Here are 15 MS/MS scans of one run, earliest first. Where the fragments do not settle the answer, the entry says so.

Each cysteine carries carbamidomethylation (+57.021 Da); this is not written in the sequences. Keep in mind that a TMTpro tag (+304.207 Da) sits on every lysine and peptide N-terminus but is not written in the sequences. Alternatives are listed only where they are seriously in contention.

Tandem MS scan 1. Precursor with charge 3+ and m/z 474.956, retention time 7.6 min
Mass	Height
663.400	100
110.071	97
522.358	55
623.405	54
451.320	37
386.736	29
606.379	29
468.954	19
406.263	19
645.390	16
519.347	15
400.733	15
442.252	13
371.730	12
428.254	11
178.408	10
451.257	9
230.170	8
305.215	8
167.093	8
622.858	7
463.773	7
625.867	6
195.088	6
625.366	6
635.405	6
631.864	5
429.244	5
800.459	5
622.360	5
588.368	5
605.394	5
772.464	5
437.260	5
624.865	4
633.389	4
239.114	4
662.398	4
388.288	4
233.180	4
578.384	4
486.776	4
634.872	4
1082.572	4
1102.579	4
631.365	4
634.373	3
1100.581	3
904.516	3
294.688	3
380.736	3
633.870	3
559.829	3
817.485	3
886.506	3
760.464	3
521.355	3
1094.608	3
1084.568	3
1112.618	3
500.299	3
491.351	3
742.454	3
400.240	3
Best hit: TLSGHTAK, probability 99%
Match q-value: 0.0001
Peak assignments: 663.400 [b4]; 110.071 [immonium H]; 522.358 [y2]; 623.405 [y3]; 451.320 [y1]; 606.379 [b3]; 468.954 [precursor-H2O 3+]; 406.263 [b1]; 645.390 [b4-H2O]; 519.347 [b2]; 400.733 [b5 2+]; 442.252 [b6-H2O 2+]; 371.730 [y4-H2O 2+]; 451.257 [b6 2+]; 305.215 [intact tag]; 167.093 [GH-CO internal]; 195.088 [GH internal]; 635.405 [a4]; 800.459 [b5]; 588.368 [b3-H2O]; 605.394 [y3-H2O]; 772.464 [a5]; 239.114 [HT internal]; 578.384 [a3]; 486.776 [b7 2+]; 904.516 [y6]; 380.736 [y4 2+]; 817.485 [y5]; 886.506 [y6-H2O]; 760.464 [y4]; 500.299 [y7-H2O 2+]; 491.351 [a2]; 742.454 [y4-H2O]; 400.240 [y5-H2O 2+]

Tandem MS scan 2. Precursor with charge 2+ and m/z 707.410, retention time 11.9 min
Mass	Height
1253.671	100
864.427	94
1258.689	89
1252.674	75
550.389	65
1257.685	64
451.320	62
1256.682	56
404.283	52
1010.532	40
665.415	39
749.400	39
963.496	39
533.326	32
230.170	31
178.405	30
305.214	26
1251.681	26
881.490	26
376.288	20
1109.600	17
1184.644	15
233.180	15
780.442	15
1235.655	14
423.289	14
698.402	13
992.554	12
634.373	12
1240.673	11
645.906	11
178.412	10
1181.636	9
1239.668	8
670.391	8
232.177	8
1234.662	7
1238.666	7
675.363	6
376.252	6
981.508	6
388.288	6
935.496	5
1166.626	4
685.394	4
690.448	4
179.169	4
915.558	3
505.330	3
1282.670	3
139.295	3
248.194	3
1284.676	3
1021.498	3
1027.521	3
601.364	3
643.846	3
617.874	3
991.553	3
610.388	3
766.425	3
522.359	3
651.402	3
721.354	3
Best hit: VETDDVK, probability 99%
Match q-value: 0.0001
Peak assignments: 864.427 [b5]; 550.389 [y2]; 451.320 [y1]; 404.283 [b1]; 1010.532 [y6]; 665.415 [y3]; 749.400 [b4]; 963.496 [b6]; 533.326 [b2]; 305.214 [intact tag]; 881.490 [y5]; 376.288 [a1]; 780.442 [y4]; 698.402 [precursor-H2O 2+]; 634.373 [b3]; 935.496 [a6]; 505.330 [a2]

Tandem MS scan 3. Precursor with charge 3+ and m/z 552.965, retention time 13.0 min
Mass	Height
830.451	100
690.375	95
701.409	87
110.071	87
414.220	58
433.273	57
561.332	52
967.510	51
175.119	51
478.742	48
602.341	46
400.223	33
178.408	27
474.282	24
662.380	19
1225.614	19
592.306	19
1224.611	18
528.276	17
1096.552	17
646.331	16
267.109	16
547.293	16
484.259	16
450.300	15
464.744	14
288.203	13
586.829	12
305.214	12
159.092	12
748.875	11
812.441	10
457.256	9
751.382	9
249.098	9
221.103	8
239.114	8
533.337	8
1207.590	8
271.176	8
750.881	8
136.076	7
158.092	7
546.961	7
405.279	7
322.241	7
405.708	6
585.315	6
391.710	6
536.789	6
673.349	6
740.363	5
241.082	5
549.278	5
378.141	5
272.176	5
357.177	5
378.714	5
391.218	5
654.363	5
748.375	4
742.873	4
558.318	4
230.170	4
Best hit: QQEHEVQWLR, probability 99%
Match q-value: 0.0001
Peak assignments: 830.451 [y6]; 690.375 [b3]; 701.409 [y5]; 110.071 [immonium H]; 414.220 [b4 2+]; 433.273 [b1]; 561.332 [b2]; 967.510 [y7]; 175.119 [y1]; 478.742 [b5 2+]; 602.341 [y4]; 474.282 [y3]; 662.380 [a3]; 1225.614 [y9 isotope]; 592.306 [b7 2+]; 1224.611 [y9]; 528.276 [b6 2+]; 1096.552 [y8]; 267.109 [EH internal]; 547.293 [precursor-NH3 3+]; 484.259 [y7 2+]; 288.203 [y2]; 305.214 [intact tag]; 159.092 [immonium W]; 812.441 [y6-H2O]; 457.256 [y3-NH3]; 249.098 [EH-H2O internal]; 239.114 [EH-CO internal]; 533.337 [a2]; 1207.590 [y9-NH3]; 271.176 [y2-NH3]; 158.092 [y1-NH3]; 546.961 [precursor-H2O 3+]; 405.279 [a1]; 405.708 [b4-NH3 2+]; 585.315 [y4-NH3]; 673.349 [b3-NH3]; 357.177 [EVQ internal]

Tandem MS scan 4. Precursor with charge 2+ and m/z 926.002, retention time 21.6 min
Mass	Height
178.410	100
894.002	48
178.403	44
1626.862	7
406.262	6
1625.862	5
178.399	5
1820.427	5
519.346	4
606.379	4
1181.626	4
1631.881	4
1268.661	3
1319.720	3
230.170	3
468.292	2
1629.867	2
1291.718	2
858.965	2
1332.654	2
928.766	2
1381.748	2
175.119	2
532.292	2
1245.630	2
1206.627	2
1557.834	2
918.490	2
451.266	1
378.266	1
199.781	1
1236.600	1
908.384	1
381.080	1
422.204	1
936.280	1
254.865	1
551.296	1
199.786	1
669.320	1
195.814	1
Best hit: TISPSTSNNIPLM[Oxidation]R, probability 90%
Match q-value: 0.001
Peak assignments: 894.002 [precursor-CH4SO 2+]; 406.262 [b1]; 519.346 [b2]; 606.379 [b3]; 1181.626 [y11-CH4SO]; 1268.661 [y12-CH4SO]; 1319.720 [b10]; 468.292 [y4-CH4SO]; 1291.718 [a10]; 1332.654 [y12]; 1381.748 [y13-CH4SO]; 175.119 [y1]; 532.292 [y4]; 1245.630 [y11]; 1206.627 [b9]; 378.266 [a1]

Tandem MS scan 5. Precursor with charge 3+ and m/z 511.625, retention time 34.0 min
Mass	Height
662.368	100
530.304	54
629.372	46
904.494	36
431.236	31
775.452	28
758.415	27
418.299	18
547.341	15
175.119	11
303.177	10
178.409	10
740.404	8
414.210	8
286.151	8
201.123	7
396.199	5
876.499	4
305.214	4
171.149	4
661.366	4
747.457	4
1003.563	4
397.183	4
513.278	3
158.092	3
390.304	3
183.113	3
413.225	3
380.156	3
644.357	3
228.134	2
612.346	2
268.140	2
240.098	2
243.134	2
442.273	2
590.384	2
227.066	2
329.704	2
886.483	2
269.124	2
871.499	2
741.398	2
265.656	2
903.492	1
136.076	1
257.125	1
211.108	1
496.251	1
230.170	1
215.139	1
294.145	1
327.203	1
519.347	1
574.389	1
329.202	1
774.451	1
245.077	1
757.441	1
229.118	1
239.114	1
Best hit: LEDLEVVQQR, probability 99%
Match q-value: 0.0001
Peak assignments: 662.368 [b3]; 530.304 [y4]; 629.372 [y5]; 904.494 [b5]; 431.236 [y3]; 775.452 [b4]; 758.415 [y6]; 418.299 [b1]; 547.341 [b2]; 175.119 [y1]; 303.177 [y2]; 740.404 [y6-H2O]; 414.210 [y3-NH3]; 286.151 [y2-NH3]; 201.123 [DL-CO internal]; 876.499 [a5]; 305.214 [intact tag]; 747.457 [a4]; 1003.563 [b6]; 513.278 [y4-NH3]; 158.092 [y1-NH3]; 390.304 [a1]; 413.225 [y3-H2O]; 644.357 [b3-H2O]; 228.134 [VQ internal]; 612.346 [y5-NH3]; 243.134 [LE internal]; 227.066 [ED-H2O internal]; 886.483 [b5-H2O]; 871.499 [y7]; 265.656 [y4 2+]; 257.125 [QQ internal]; 215.139 [LE-CO internal]; 327.203 [VVQ internal]; 519.347 [a2]; 245.077 [ED internal]; 757.441 [b4-H2O]; 229.118 [DL internal]

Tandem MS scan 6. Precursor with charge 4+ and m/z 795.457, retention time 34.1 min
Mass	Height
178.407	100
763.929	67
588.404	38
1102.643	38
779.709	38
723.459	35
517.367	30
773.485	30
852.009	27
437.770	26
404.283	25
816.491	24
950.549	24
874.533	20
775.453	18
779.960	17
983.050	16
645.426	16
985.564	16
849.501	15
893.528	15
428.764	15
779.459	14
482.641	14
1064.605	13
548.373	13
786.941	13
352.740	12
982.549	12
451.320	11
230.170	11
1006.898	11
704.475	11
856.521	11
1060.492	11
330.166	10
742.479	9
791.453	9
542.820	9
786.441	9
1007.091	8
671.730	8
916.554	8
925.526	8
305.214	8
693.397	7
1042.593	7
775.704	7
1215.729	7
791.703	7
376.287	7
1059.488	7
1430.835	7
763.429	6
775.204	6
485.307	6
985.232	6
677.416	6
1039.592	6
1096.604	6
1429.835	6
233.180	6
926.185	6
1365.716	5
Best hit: VLAGQTLDINM[Oxidation]AGEPKPDRPK, probability 99%
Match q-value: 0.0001
Peak assignments: 588.404 [b3]; 1102.643 [b8]; 723.459 [y7 2+]; 517.367 [b2]; 773.485 [b5]; 852.009 [y10 2+]; 404.283 [b1]; 816.491 [y9 2+]; 950.549 [y12-CH4SO 2+]; 874.533 [b6]; 779.960 [y8-NH3 2+ isotope]; 983.050 [y12 2+ isotope]; 645.426 [b4]; 893.528 [y11-CH4SO 2+]; 779.459 [y8-NH3 2+]; 482.641 [y7 3+]; 1064.605 [y14-CH4SO 2+]; 548.373 [y2]; 352.740 [y3 2+]; 982.549 [y12 2+]; 451.320 [y1]; 704.475 [y3]; 856.521 [b6-H2O]; 330.166 [TLD internal]; 916.554 [y5]; 925.526 [y11 2+]; 305.214 [intact tag]; 1215.729 [b9]; 376.287 [a1]; 1096.604 [y14 2+]

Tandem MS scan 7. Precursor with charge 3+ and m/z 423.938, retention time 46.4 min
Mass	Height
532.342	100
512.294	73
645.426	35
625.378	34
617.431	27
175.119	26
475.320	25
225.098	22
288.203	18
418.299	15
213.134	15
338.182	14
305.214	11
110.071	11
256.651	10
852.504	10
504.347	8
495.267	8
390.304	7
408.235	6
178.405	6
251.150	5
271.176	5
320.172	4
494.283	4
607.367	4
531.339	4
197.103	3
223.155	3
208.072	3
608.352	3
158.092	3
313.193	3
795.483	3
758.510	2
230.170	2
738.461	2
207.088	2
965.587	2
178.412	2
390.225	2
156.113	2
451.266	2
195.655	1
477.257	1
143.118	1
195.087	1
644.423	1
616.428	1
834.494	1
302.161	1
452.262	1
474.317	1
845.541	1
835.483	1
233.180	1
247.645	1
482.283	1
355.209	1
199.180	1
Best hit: LGGLLSHLR, probability 99%
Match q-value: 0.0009
Peak assignments: 532.342 [b3]; 512.294 [y4]; 645.426 [b4]; 625.378 [y5]; 617.431 [a4]; 175.119 [y1]; 475.320 [b2]; 225.098 [SH internal]; 288.203 [y2]; 418.299 [b1]; 213.134 [y3 2+]; 338.182 [LSH internal]; 305.214 [intact tag]; 110.071 [immonium H]; 256.651 [y4 2+]; 852.504 [y8]; 504.347 [a3]; 495.267 [y4-NH3]; 390.304 [a1]; 408.235 [y3-NH3]; 251.150 [HL internal]; 271.176 [y2-NH3]; 320.172 [LSH-H2O internal]; 494.283 [y4-H2O]; 607.367 [y5-H2O]; 197.103 [SH-CO internal]; 223.155 [HL-CO internal]; 608.352 [y5-NH3]; 158.092 [y1-NH3]; 313.193 [y5 2+]; 795.483 [y7]; 758.510 [b5]; 738.461 [y6]; 207.088 [SH-H2O internal]; 451.266 [LLSH internal]; 834.494 [y8-H2O]; 845.541 [b6]; 835.483 [y8-NH3]; 247.645 [y4-H2O 2+]

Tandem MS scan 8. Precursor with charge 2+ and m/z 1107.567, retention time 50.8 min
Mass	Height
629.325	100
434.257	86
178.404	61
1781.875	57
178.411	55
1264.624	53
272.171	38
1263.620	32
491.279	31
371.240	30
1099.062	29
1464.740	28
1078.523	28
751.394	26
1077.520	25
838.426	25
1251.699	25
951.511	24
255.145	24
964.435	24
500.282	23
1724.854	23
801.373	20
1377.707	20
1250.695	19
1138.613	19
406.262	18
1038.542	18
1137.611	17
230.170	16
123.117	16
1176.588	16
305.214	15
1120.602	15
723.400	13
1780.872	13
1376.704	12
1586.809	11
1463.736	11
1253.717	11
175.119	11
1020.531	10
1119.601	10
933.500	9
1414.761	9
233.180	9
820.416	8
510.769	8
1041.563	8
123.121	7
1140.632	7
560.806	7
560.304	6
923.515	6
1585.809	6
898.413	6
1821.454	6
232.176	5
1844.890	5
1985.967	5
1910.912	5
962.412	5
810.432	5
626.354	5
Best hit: EGPYSISVLYGDEEVPR, probability 99%
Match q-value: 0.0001
Peak assignments: 629.325 [y5]; 434.257 [b1]; 272.171 [y2]; 1263.620 [y11]; 491.279 [b2]; 371.240 [y3]; 1078.523 [y9 isotope]; 751.394 [b4]; 1077.520 [y9]; 838.426 [b5]; 1251.699 [b9 isotope]; 951.511 [b6]; 255.145 [y2-NH3]; 964.435 [y8]; 500.282 [y4]; 801.373 [y7]; 1250.695 [b9]; 1138.613 [b8 isotope]; 406.262 [a1]; 1038.542 [b7]; 1137.611 [b8]; 1176.588 [y10]; 305.214 [intact tag]; 723.400 [a4]; 1780.872 [y16]; 1376.704 [y12]; 1586.809 [b12 isotope]; 1463.736 [y13]; 175.119 [y1]; 1020.531 [b7-H2O]; 1119.601 [b8-H2O]; 933.500 [b6-H2O]; 820.416 [b5-H2O]; 923.515 [a6]; 1585.809 [b12]; 810.432 [a5]

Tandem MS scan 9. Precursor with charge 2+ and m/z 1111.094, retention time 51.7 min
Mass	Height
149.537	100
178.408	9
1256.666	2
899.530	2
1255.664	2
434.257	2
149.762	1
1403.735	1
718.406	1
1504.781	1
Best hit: EQGVTFPSGDIQEQLIR, probability 90%
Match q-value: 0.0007
Peak assignments: 1256.666 [y11 isotope]; 899.530 [y7]; 1255.664 [y11]; 434.257 [b1]; 718.406 [b4]

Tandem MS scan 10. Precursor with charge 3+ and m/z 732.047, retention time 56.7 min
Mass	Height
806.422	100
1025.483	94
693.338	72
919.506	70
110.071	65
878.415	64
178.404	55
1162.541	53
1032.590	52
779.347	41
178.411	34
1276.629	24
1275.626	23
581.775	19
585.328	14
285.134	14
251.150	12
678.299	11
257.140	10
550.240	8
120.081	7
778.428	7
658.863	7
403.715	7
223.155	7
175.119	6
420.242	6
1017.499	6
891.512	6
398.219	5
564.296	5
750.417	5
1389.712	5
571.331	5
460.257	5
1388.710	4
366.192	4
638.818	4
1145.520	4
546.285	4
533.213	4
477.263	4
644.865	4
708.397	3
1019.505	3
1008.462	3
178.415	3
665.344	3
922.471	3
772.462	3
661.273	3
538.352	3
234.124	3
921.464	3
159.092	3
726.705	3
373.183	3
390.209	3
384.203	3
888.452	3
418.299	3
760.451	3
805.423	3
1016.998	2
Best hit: DGSELILHFVTQCNTR, probability 99%
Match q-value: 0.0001
Peak assignments: 806.422 [b5]; 1025.483 [y8]; 693.338 [b4]; 919.506 [b6]; 110.071 [immonium H]; 878.415 [y7]; 1162.541 [y9]; 1032.590 [b7]; 779.347 [y6]; 1276.629 [y10 isotope]; 1275.626 [y10]; 581.775 [y9 2+]; 585.328 [b8 2+]; 285.134 [HF internal]; 251.150 [LH internal]; 678.299 [y5]; 257.140 [HF-CO internal]; 550.240 [y4]; 120.081 [immonium F]; 778.428 [a5]; 658.863 [b9 2+]; 223.155 [LH-CO internal]; 175.119 [y1]; 420.242 [b1]; 891.512 [a6]; 398.219 [LHF internal]; 564.296 [b3]; 1389.712 [y11 isotope]; 1388.710 [y11]; 1145.520 [y9-NH3]; 546.285 [b3-H2O]; 533.213 [y4-NH3]; 477.263 [b2]; 708.397 [b10 2+]; 1008.462 [y8-NH3]; 665.344 [a4]; 661.273 [y5-NH3]; 373.183 [y3-NH3]; 390.209 [y3]; 384.203 [HFV internal]

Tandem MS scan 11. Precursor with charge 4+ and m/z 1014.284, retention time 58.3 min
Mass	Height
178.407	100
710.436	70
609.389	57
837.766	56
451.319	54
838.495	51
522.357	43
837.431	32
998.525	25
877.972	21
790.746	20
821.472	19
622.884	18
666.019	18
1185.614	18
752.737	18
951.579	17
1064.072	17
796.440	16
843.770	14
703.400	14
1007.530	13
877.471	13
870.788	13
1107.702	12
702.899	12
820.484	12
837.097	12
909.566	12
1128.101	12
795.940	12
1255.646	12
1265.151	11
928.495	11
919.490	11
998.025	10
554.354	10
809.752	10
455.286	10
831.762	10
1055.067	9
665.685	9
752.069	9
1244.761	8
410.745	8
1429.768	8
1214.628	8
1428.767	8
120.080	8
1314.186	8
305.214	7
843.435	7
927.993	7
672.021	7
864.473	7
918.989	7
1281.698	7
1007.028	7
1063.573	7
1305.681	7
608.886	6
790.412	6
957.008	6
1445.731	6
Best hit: KGDVVHCWYTGTLQDGTVFDTNIQTSAK, probability 99%
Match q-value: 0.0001
Peak assignments: 710.436 [y4]; 609.389 [y3]; 451.319 [y1]; 838.495 [y5]; 522.357 [y2]; 877.972 [b9 2+ isotope]; 821.472 [y5-NH3]; 622.884 [b6 2+]; 951.579 [y6]; 796.440 [b8 2+ isotope]; 703.400 [b7 2+ isotope]; 1007.530 [b12 2+ isotope]; 877.471 [b9 2+]; 1107.702 [b5]; 702.899 [b7 2+]; 820.484 [y5-H2O]; 909.566 [b3]; 795.940 [b8 2+]; 1255.646 [b17-NH3 2+]; 928.495 [b10 2+ isotope]; 919.490 [b10-H2O 2+ isotope]; 998.025 [b12-H2O 2+]; 554.354 [b5 2+]; 455.286 [b3 2+]; 1055.067 [b13-NH3 2+]; 752.069 [b14 3+]; 1244.761 [b6]; 410.745 [y5-H2O 2+]; 1429.768 [y10 isotope]; 1428.767 [y10]; 120.080 [immonium F]; 305.214 [intact tag]; 927.993 [b10 2+]; 918.989 [b10-H2O 2+]; 1281.698 [y9]; 1007.028 [b12 2+]; 1063.573 [b13 2+]; 790.412 [b15 3+]

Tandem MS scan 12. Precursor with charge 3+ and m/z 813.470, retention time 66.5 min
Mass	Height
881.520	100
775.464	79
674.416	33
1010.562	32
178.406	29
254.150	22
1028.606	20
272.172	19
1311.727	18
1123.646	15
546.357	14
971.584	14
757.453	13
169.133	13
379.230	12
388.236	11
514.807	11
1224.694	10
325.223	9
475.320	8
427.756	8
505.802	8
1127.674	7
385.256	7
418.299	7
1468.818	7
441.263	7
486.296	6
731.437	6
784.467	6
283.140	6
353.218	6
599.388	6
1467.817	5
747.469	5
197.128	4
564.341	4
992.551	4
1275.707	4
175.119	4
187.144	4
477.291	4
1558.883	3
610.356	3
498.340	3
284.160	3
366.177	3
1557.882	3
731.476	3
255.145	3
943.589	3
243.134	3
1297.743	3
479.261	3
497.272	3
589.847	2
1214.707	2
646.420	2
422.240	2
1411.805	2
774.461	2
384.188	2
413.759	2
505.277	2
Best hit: LGAQTPVGVSTLEPGQTLLPR, probability 99%
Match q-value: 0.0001
Peak assignments: 881.520 [y8]; 775.464 [b5]; 674.416 [b4]; 1010.562 [y9]; 254.150 [PVG internal]; 1028.606 [b8]; 272.172 [y2]; 1311.727 [y12]; 1123.646 [y10]; 546.357 [b3]; 971.584 [b7]; 757.453 [b5-H2O]; 169.133 [PV-CO internal]; 1224.694 [y11]; 475.320 [b2]; 1127.674 [b9]; 385.256 [y3]; 418.299 [b1]; 1468.818 [y14 isotope]; 441.263 [y8 2+]; 784.467 [y7]; 283.140 [PGQ internal]; 353.218 [PVGV internal]; 599.388 [y5]; 1467.817 [y14]; 747.469 [a5]; 197.128 [PV internal]; 992.551 [y9-H2O]; 175.119 [y1]; 1558.883 [b13 isotope]; 610.356 [PGQTLL internal]; 498.340 [y4]; 1557.882 [b13]; 255.145 [y2-NH3]; 943.589 [a7]; 243.134 [LE internal]; 1297.743 [b11-H2O]; 497.272 [y9-NH3 2+]; 1214.707 [b10]; 646.420 [a4]; 1411.805 [b12-NH3]; 384.188 [PGQT internal]

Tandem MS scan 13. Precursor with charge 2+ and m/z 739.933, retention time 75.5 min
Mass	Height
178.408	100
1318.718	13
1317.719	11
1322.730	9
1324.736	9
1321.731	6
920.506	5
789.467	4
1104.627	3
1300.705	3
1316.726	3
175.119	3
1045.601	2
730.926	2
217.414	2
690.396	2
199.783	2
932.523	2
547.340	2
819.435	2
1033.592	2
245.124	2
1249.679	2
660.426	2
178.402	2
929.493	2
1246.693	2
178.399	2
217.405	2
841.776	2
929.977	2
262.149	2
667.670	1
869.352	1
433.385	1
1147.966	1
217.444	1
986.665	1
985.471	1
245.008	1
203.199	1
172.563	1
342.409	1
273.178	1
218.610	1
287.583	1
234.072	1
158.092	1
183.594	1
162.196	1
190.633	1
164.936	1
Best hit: ELIEMLAISR, probability 99%
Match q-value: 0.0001
Peak assignments: 920.506 [b5]; 789.467 [b4]; 1104.627 [b7]; 175.119 [y1]; 1045.601 [y9]; 730.926 [precursor-H2O 2+]; 690.396 [y6]; 932.523 [y8]; 547.340 [b2]; 819.435 [y7]; 1033.592 [b6]; 245.124 [y2-NH3]; 660.426 [b3]; 262.149 [y2]; 158.092 [y1-NH3]

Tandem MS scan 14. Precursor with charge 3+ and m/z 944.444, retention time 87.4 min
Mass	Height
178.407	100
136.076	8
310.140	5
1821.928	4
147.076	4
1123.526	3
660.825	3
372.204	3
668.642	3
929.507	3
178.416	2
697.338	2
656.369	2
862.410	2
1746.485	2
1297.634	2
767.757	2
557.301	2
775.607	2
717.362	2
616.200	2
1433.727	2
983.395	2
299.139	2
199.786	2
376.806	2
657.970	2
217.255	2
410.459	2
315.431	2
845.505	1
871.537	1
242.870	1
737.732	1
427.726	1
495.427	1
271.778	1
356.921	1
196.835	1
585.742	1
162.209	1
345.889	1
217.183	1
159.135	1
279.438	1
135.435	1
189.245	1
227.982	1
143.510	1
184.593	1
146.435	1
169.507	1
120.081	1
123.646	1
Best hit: DHVSLGDYEIHDGM[Oxidation]NLELYYQ, probability 90%
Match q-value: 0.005
Peak assignments: 136.076 [immonium Y]; 310.140 [y2]; 147.076 [y1]; 1123.526 [b17 2+]; 660.825 [b9 2+]; 372.204 [b4 2+]; 656.369 [b3]; 557.301 [b2]; 717.362 [b10 2+]; 1433.727 [b10]

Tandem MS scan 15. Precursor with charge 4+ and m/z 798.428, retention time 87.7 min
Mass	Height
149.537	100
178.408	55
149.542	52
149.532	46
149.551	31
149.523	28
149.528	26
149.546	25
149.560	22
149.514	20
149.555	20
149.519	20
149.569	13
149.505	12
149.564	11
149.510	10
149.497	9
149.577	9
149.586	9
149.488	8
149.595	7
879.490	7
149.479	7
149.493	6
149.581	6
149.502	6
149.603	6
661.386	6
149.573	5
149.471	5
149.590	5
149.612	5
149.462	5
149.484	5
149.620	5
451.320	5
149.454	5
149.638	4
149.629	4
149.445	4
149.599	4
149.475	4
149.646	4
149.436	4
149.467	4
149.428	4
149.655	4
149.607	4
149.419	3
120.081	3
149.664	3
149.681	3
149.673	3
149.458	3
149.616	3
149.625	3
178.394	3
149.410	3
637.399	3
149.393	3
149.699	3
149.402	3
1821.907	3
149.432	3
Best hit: QDLFAVDTQVGTVTSLTAGGSGGSWK, probability 60%; alternatively none of these, probability 40%
Peak assignments: 879.490 [b5]; 661.386 [b3]; 451.320 [y1]; 120.081 [immonium F]; 637.399 [y2]

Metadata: The biological material was derived from Homo sapiens. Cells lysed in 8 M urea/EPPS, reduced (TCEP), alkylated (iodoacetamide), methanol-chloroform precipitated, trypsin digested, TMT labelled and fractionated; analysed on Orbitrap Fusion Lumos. The peptides result from digestion with trypsin. The instrument in this experiment was Orbitrap Fusion Lumos; ions were fragmented by HCD.